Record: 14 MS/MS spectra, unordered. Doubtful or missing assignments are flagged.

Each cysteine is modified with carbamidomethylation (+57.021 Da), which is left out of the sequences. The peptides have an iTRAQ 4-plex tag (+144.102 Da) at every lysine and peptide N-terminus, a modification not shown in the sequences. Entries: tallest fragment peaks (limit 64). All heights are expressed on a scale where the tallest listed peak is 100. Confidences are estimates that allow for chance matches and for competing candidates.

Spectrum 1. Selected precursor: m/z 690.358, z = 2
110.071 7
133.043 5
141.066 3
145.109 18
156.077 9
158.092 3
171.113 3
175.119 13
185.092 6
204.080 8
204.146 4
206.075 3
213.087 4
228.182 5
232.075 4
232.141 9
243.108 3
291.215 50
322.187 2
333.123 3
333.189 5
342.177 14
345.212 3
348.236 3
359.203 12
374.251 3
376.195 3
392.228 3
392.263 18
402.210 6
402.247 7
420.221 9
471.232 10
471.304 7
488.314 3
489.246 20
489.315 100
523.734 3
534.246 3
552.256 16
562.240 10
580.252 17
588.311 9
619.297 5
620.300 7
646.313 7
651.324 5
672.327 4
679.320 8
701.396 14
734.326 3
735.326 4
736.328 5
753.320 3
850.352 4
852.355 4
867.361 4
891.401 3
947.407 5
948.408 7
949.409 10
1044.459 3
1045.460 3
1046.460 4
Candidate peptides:
  STSCVPDPTK (near certain)
Matched intensity: 57%
Assignments: 133.043 C(cam) immonium | 145.109 whole tag | 185.092 PD-CO internal | 204.146 a(1) | 213.087 PD internal | 232.141 b(1) | 291.215 y(1) | 333.189 b(2) | 374.251 y(2)-H2O | 392.228 a(3) | 392.263 y(2) | 402.210 b(3)-H2O | 420.221 b(3) | 471.304 y(3)-H2O | 489.315 y(3) | 552.256 a(4) | 562.240 b(4)-H2O | 580.252 b(4) | 651.324 a(5) | 679.320 b(5) | 701.396 y(5) | 891.401 b(7)

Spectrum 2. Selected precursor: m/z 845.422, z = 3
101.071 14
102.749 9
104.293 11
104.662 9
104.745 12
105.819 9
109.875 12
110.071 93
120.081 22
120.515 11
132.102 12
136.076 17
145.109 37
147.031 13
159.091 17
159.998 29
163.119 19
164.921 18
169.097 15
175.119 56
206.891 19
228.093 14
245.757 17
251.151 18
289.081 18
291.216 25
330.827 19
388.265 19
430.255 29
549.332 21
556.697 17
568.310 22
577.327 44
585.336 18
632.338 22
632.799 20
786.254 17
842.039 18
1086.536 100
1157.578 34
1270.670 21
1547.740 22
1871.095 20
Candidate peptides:
  WVFFQNCHLAPSWMPALER isolated at M+1 (very likely)
Matched intensity: 56%
Assignments: 101.071 Q immonium | 110.071 H immonium | 120.081 F immonium | 145.109 whole tag | 159.091 W immonium | 169.097 AP internal | 175.119 y(1) | 251.151 HL internal | 430.255 b(2) | 549.332 a(3) | 568.310 y(5)-NH3 | 577.327 b(3) | 585.336 y(5) | 1086.536 y(9) | 1157.578 y(10) | 1270.670 y(11)

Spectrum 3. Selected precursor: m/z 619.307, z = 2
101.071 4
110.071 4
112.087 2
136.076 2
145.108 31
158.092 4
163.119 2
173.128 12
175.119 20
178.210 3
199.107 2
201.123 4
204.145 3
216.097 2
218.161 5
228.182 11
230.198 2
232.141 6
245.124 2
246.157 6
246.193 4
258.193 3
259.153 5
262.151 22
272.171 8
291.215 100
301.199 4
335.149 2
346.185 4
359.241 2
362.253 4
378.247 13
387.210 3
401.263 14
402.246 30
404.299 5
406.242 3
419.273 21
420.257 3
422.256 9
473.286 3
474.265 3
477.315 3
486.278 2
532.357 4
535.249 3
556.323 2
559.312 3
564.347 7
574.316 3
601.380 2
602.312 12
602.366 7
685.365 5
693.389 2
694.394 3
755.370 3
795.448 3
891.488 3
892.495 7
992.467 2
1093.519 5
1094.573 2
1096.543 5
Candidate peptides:
  TLNTEGTN[Deamidated]SR (near certain)
Matched intensity: 23%
Assignments: 112.087 R-NH3 immonium | 145.108 whole tag | 158.092 y(1)-NH3 | 175.119 y(1) | 218.161 a(1) | 245.124 y(2)-NH3 | 246.157 b(1) | 262.151 y(2) | 359.241 b(2) | 473.286 b(3) | 535.249 y(5) | 556.323 b(4)-H2O | 685.365 b(5)-H2O | 992.467 y(9)

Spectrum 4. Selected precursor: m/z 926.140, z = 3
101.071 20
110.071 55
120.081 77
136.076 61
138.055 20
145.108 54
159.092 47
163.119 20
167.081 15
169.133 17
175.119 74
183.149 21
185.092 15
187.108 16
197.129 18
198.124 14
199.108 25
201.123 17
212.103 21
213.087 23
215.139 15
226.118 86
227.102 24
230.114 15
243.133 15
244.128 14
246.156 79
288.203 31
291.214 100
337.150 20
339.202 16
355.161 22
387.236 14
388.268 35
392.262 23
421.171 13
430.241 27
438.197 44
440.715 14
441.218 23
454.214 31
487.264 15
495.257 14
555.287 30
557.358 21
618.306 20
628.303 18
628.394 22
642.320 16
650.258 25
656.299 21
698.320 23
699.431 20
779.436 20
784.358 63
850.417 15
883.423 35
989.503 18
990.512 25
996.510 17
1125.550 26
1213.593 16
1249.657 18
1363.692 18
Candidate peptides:
  FCGFQVLEPQLVYSIGHTPPDAR isolated at M+1 (very likely)
Matched intensity: 40%
Assignments: 101.071 Q immonium | 110.071 H immonium | 120.081 F immonium | 136.076 Y immonium | 145.108 whole tag | 175.119 y(1) | 246.156 y(2) | 337.150 EPQ-H2O internal | 339.202 PQL internal | 355.161 EPQ internal | 555.287 y(5) | 628.303 a(4) | 656.299 b(4) | 784.358 b(5) | 850.417 y(8) | 883.423 b(6) | 996.510 b(7) | 1125.550 b(8) | 1213.593 y(11)

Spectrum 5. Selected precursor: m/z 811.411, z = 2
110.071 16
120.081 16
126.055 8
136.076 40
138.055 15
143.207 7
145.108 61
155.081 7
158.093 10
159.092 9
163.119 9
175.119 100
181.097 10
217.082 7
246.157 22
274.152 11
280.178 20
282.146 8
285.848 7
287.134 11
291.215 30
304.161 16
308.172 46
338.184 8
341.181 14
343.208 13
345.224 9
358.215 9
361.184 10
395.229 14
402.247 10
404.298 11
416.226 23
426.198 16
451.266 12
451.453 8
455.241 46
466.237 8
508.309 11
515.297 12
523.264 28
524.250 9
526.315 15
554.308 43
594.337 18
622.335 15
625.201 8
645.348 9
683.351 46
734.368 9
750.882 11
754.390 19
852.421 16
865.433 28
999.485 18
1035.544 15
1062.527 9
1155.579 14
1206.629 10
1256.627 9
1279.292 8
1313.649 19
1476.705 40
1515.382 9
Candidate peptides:
  YGTGVFGQSEYLR isolated at M+1 (near certain)
Matched intensity: 40%
Assignments: 120.081 F immonium | 136.076 Y immonium | 145.108 whole tag | 158.093 y(1)-NH3 | 175.119 y(1) | 280.178 a(1) | 308.172 b(1) | 361.184 GVFG internal | 451.266 y(3) | 466.237 b(3) | 523.264 b(4) | 594.337 a(5) | 622.335 b(5) | 852.421 y(7) | 999.485 y(8) | 1155.579 y(10) | 1256.627 y(11) | 1313.649 y(12)

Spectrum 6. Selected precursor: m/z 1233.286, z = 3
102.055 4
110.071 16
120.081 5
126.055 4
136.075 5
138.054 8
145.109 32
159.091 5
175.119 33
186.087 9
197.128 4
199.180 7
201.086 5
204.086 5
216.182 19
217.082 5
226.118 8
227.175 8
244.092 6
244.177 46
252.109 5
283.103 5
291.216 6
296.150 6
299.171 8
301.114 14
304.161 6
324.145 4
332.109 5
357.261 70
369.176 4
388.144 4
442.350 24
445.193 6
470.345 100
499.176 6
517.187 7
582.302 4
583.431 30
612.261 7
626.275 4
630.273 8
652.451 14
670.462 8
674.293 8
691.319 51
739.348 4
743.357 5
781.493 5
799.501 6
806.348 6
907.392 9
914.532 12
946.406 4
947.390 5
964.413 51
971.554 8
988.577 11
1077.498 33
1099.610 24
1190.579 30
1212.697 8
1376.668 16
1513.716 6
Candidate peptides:
  VLLLSEDGQILAEADGLSTN[Deamidated]HWLIGTDQCVER (likely)
  VLLLSEDGQILAEADGLSTNHWLIGTDQCVER isolated at M+1 (long shot)
Deamidation and a 13C precursor both add about 1 Da.
Assignments under the best match: 102.055 E immonium | 110.071 H immonium | 145.109 whole tag | 159.091 W immonium | 175.119 y(1) | 186.087 GQ internal | 199.180 LL-CO internal | 201.086 AE internal | 216.182 a(1) | 217.082 SE internal | 227.175 LL internal | 244.092 DQ internal | 244.177 b(1) | 296.150 HW-CO internal | 299.171 GQI internal | 301.114 DGQ internal | 304.161 y(2) | 324.145 HW internal | 332.109 SED internal | 357.261 b(2) | 442.350 a(3) | 445.193 y(7)-H2O^2+ | 470.345 b(3) | 583.431 b(4) | 652.451 b(5)-H2O | 670.462 b(5) | 674.293 y(5)-NH3 | 691.319 y(5) | 781.493 b(6)-H2O | 799.501 b(6) | 806.348 y(6) | 907.392 y(7) | 914.532 b(7) | 946.406 y(8)-H2O | 947.390 y(8)-NH3 | 964.413 y(8) | 971.554 b(8) | 1077.498 y(9) | 1099.610 b(9) | 1190.579 y(10) | 1212.697 b(10) | 1376.668 y(11) | 1513.716 y(12)

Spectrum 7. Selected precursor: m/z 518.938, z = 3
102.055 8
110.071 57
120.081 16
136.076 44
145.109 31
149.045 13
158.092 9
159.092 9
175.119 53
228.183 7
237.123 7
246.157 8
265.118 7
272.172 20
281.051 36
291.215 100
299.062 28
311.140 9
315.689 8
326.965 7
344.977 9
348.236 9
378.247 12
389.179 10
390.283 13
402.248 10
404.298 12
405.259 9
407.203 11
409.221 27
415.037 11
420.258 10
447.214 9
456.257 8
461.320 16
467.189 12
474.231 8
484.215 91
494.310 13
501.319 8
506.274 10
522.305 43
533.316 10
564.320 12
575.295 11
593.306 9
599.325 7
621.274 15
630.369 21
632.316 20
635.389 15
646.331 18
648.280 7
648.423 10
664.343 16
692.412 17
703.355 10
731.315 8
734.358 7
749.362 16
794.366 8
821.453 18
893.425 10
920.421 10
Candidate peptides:
  TYIIGELHPD[Dehydrated]DR (toss-up)
  TYIIGELHPDD[Dehydrated]R (toss-up)
Localization is not certain.
Assignments under the best match: 102.055 E immonium | 110.071 H immonium | 136.076 Y immonium | 145.109 whole tag | 158.092 y(1)-NH3 | 175.119 y(1) | 246.157 b(1) | 311.140 y(5)^2+ | 409.221 b(2) | 467.189 y(4)-NH3 | 484.215 y(4) | 494.310 a(3) | 522.305 b(3) | 621.274 y(5) | 635.389 b(4) | 646.331 y(11)-H2O^2+ | 692.412 b(5) | 734.358 y(6) | 821.453 b(6) | 920.421 y(8)

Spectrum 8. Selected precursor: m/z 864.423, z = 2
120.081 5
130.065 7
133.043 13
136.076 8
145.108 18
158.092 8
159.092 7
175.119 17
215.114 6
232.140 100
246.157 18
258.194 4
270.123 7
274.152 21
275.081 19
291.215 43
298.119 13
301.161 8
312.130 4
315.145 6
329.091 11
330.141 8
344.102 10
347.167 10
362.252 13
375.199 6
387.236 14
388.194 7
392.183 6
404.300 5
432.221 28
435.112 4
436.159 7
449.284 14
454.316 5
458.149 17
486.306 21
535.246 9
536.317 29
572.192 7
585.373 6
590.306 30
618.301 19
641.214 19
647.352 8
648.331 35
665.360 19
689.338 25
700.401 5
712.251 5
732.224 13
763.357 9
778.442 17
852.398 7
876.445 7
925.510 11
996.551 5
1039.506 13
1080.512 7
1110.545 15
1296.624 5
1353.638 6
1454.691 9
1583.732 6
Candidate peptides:
  ETGWAYLDLSTN[Deamidated]GR (near certain)
Matched intensity: 54%
Assignments: 136.076 Y immonium | 145.108 whole tag | 158.092 y(1)-NH3 | 159.092 W immonium | 175.119 y(1) | 215.114 y(2)-NH3 | 232.140 y(2) | 246.157 a(1) | 274.152 b(1) | 315.145 GWA internal | 330.141 y(3)-NH3 | 347.167 y(3) | 375.199 b(2) | 392.183 YLD internal | 432.221 b(3) | 535.246 y(5) | 590.306 a(4) | 618.301 b(4) | 648.331 y(6) | 689.338 b(5) | 763.357 y(7) | 852.398 b(6) | 876.445 y(8) | 1039.506 y(9) | 1080.512 b(8) | 1110.545 y(10) | 1296.624 y(11) | 1353.638 y(12) | 1454.691 y(13)

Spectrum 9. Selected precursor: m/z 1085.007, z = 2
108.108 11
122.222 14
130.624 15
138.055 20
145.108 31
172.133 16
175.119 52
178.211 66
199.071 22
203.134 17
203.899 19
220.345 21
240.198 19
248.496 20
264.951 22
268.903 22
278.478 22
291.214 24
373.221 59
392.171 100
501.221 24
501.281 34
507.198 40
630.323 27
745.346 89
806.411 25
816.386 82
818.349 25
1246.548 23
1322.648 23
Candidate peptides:
  LDQEDALLGSYPVDDGCR isolated at M+2 (near certain)
Matched intensity: 55%
Assignments: 145.108 whole tag | 175.119 y(1) | 373.221 b(2) | 392.171 y(3) | 501.281 b(3) | 507.198 y(4) | 630.323 b(4) | 745.346 b(5) | 816.386 b(6) | 818.349 y(7)

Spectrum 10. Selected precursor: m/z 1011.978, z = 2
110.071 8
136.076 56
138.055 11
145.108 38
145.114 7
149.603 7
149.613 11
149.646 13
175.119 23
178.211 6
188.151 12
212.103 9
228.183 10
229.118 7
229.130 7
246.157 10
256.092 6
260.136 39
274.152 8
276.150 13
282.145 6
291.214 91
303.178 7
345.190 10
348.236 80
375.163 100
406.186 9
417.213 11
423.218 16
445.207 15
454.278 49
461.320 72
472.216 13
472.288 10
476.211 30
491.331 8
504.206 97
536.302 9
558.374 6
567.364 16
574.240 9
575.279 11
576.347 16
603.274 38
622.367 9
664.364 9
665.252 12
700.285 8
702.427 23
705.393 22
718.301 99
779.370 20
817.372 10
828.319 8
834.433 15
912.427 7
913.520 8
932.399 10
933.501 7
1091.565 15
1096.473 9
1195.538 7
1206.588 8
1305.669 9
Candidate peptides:
  DDEVDVDGTVEEDLGK (near certain)
Matched intensity: 61%
Assignments: 145.108 whole tag | 229.118 EV internal | 260.136 b(1) | 291.214 y(1) | 348.236 y(2) | 375.163 b(2) | 461.320 y(3) | 476.211 a(3) | 504.206 b(3) | 575.279 a(4) | 576.347 y(4) | 603.274 b(4) | 700.285 b(5)-H2O | 705.393 y(5) | 718.301 b(5) | 817.372 b(6) | 834.433 y(6) | 932.399 b(7) | 933.501 y(7) | 1091.565 y(9) | 1206.588 y(10) | 1305.669 y(11)

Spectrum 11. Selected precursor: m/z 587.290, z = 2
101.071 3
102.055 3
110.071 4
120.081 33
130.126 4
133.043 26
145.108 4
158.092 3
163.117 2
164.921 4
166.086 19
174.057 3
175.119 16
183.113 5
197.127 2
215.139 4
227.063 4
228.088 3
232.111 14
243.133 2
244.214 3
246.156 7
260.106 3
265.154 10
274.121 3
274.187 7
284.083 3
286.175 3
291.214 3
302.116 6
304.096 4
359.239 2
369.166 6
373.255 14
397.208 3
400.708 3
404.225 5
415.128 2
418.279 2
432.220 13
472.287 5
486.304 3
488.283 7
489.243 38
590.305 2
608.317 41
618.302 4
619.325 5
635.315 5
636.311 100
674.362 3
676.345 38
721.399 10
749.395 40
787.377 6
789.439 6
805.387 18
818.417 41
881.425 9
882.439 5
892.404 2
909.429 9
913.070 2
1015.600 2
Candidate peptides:
  TGEGFLCVF (near certain)
Matched intensity: 59%
Assignments: 102.055 E immonium | 120.081 F immonium | 133.043 C(cam) immonium | 145.108 whole tag | 166.086 y(1) | 232.111 CV-CO internal | 246.156 b(1) | 260.106 CV internal | 265.154 y(2) | 274.121 LC internal | 404.225 a(3) | 432.220 b(3) | 489.243 b(4) | 608.317 a(5) | 618.302 b(5)-H2O | 636.311 b(5) | 721.399 a(6) | 749.395 b(6) | 881.425 a(7) | 909.429 b(7)

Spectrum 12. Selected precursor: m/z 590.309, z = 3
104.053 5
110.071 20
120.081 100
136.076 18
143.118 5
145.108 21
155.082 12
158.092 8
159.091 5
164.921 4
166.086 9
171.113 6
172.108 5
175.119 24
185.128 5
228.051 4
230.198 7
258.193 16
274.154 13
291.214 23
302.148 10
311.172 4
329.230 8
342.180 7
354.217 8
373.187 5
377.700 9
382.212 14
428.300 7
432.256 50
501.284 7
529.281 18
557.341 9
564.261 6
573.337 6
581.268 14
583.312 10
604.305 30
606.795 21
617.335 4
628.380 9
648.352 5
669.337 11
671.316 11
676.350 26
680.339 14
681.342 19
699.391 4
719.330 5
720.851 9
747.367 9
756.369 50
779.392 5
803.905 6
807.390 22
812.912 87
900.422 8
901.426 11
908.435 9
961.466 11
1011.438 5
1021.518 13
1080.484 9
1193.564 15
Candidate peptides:
  LAVEALSSLDGDLSGR plus a sodium ion in place of a proton (+21.982 Da), site not determined (very likely)
Assignments: 145.108 whole tag | 158.092 y(1)-NH3 | 175.119 y(1) | 230.198 a(1) | 258.193 b(1) | 302.148 y(3)-NH3 | 329.230 b(2) | 428.300 b(3) | 432.256 y(4) | 557.341 b(4) | 604.305 y(6) | 606.795 y(12)^2+ | 628.380 b(5) | 671.316 y(13)^2+ | 720.851 y(14)^2+ | 747.367 y(15)-H2O^2+ | 756.369 y(15)^2+ | 1011.438 y(10)-NH3

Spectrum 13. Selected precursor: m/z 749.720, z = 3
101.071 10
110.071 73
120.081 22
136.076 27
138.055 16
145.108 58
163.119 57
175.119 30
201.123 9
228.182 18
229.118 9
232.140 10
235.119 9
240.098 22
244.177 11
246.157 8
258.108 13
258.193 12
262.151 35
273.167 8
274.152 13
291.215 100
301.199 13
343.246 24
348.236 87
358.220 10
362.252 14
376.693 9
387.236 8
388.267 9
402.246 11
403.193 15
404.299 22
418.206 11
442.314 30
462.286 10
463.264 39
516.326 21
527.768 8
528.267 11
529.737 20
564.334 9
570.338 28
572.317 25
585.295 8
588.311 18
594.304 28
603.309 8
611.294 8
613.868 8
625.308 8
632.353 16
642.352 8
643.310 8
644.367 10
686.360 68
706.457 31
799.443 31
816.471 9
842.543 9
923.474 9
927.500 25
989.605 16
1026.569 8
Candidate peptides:
  IEGQNLQVEQQEIMN[Deamidated]GK (near certain)
Matched intensity: 38%
Assignments: 101.071 Q immonium | 145.108 whole tag | 258.193 b(1) | 291.215 y(1) | 348.236 y(2) | 387.236 b(2) | 463.264 y(3) | 572.317 b(4) | 594.304 y(4) | 611.294 y(9)^2+ | 686.360 b(5) | 799.443 b(6) | 927.500 b(7) | 1026.569 b(8)

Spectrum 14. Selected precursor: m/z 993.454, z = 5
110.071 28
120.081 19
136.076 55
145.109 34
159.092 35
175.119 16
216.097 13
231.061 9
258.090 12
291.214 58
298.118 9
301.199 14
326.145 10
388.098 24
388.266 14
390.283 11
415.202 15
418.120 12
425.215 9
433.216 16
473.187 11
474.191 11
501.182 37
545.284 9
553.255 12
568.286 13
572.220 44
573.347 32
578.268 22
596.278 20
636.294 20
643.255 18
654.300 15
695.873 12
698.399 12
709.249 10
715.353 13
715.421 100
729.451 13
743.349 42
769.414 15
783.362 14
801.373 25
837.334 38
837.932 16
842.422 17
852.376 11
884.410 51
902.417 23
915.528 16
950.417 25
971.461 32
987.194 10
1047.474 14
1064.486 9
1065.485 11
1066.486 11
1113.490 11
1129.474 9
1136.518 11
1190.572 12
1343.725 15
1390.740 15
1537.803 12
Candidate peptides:
  FTCTFTYASQGGTN[Deamidated]EQWQMSLGTSEDSQHFTCTIWRPQGK isolated at M+1 (long shot)
  FTCTFTYASQGGTNEQWQMSLGTSEDSQ[Deamidated]HFTCTIWRPQGK isolated at M+1 (long shot)
  FTCTFTYASQGGTNEQWQMSLGTSEDSQHFTCTIWRPQGK isolated at M+2 (long shot)
  FTCTFTYASQ[Deamidated]GGTNEQWQMSLGTSEDSQHFTCTIWRPQGK isolated at M+1 (long shot)
Deamidation and a 13C precursor both add about 1 Da.
Assignments under the best match: 110.071 H immonium | 120.081 F immonium | 136.076 Y immonium | 145.109 whole tag | 159.092 W immonium | 216.097 SQ internal | 291.214 y(1) | 553.255 b(3) | 573.347 y(4) | 636.294 b(4)-H2O | 654.300 b(4) | 695.873 y(10)^2+ | 729.451 y(5) | 769.414 y(11)^2+ | 783.362 b(5)-H2O | 801.373 b(5) | 837.932 y(12)^2+ | 884.410 b(6)-H2O | 902.417 b(6) | 915.528 y(6) | 1047.474 b(7)-H2O | 1065.485 b(7) | 1066.486 b(7) M+1 | 1136.518 b(8) | 1390.740 y(10) | 1537.803 y(11)

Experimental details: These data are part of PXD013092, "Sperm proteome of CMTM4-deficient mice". The sample analysed here came from Mus musculus. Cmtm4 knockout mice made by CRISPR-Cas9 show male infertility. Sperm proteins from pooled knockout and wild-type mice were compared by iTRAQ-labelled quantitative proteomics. Sample details: material: sperm; itraq mix: Cmtm4 knockout and wild type. Proteins were proteolysed with trypsin. Which instrument? Q Exactive.